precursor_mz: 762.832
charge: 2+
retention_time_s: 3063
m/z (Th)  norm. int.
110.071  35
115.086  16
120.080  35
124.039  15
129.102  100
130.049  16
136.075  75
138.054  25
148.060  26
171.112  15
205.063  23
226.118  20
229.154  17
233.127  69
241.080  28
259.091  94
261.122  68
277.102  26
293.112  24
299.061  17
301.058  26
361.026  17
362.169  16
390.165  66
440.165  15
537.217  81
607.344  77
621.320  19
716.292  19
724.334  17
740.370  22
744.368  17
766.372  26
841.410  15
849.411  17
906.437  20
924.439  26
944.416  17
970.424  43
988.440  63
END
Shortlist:
#1 GM(+15.99)YKVEYTPYEE	99%
Molecular formula: C69H97N13O24S
Matched intensity: 43%
Cleavages seen: 6 of 11
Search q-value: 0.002
From protein: Filamin-A (FLNA, P21333)
Location: 1315-1326
Taxon: Homo sapiens
Observed mass: 1523.649 Da
Order not fixed by the main ion series: G1-M2, Y3-E6, Y7-T8
Matched peaks:
130.05 → y1-H2O
136.08 → imm Y
148.06 → y1
205.06 → b2
259.09 → y2-H2O
277.10 → y2
362.17 → internal YTP
390.17 → internal PYE
440.17 → y3
537.22 → y4
724.33 → b6
924.44 → b8-CH4SO
970.42 → b8-H2O
988.44 → b8

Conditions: The sample comes from Homo sapiens. Sample details: material: tumor tissue; clinical group: clear cell renal cell carcinoma; extract: HLA class II peptides (Tü39 and L243 immunoprecipitation). A protease was not used on the sample before the peptides were measured. Data were collected with HCD fragmentation on LTQ Orbitrap.